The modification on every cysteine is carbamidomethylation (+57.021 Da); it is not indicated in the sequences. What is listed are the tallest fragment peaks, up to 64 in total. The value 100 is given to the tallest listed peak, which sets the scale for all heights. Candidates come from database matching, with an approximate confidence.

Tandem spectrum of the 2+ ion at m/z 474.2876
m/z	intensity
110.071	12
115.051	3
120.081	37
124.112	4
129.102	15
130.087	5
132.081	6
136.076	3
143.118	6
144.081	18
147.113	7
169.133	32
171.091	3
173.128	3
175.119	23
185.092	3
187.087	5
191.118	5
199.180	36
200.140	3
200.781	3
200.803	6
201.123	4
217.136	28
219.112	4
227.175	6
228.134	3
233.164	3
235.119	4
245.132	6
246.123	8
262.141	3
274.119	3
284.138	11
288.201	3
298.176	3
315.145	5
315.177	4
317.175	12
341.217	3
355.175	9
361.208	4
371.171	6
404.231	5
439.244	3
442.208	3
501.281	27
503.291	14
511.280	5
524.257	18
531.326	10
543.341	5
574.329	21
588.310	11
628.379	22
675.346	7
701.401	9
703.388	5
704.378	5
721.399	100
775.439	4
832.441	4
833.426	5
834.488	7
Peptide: LIFATNLR
Probability: 0.99
Mods: none | Calculated mass: 946.5600 Da | Source protein: Cytochrome P450 6a14-like (LOC724946, A0A7M6UEN5) | Protein's organism: Apis mellifera | Order not shown by the fragments: T5-N6
Fragment annotation:
* 175.119 = y1
* 288.201 = y2
* 503.291 = y4
* 574.329 = y5
* 721.399 = y6
* 361.208 = y6++
* 834.488 = y7
* 227.175 = b2
* 703.388 = y6-H2O
* 704.378 = y6-NH3
* 199.180 = a2
* 120.081 = immonium F
Another precursor seems to contribute: IMISPWAK/2 at m/z 473.27, with y1 147.113, b2 245.132, y3 404.231, y4 501.281, y5 588.310, y6 701.401, y7 832.441

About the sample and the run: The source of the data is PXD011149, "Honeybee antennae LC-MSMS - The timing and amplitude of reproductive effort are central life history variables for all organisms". Sample: Apis mellifera. The study asks why honey bees selected for royal jelly production raise far more queens, focusing on sensory differences in nurse bees. Antennal proteomes of nurse bees from unselected Italian bees and royal jelly bees (3 colonies each) were compared by label-free quantification. Digestion protease: trypsin. Acquisition was done on Q Exactive.